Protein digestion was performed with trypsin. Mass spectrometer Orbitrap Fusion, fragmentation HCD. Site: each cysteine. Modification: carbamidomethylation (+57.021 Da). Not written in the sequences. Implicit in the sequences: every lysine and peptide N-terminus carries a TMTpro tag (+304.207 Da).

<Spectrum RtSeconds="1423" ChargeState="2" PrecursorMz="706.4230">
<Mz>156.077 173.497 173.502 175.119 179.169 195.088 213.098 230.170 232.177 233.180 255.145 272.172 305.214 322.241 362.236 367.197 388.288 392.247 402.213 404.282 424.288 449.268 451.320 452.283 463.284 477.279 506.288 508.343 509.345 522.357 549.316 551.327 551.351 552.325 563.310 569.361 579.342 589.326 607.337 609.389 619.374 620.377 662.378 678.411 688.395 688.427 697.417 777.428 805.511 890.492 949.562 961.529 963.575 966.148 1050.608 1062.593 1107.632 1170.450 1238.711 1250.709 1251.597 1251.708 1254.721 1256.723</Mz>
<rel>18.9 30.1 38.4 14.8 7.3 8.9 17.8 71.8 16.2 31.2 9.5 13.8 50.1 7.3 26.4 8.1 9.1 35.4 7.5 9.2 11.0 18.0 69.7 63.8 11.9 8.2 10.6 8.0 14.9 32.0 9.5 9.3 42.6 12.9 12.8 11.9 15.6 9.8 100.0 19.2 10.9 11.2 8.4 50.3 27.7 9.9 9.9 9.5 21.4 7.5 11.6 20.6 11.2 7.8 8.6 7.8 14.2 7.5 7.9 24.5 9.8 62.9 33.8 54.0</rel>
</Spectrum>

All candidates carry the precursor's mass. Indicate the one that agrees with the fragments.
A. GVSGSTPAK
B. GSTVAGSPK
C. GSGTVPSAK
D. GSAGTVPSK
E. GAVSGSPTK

Answer: C
Ion types: b and y; matched: 6 for A, 7 for B, 12 for C, 7 for D and 5 for E.

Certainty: 0.99
Peak identities: cleaved tag at 305.21; b1 at 362.24; b2 at 449.27; y1 at 451.32; b3 at 506.29; y2 at 522.36; a4 at 579.34; b4-H2O at 589.33; b4 at 607.34; y3 at 609.39; b5-H2O at 688.40; y4-H2O at 688.43; prec-H2O++ at 697.42; y5 at 805.51; b7 at 890.49; b8 at 961.53; y7 at 963.58; y8 at 1050.61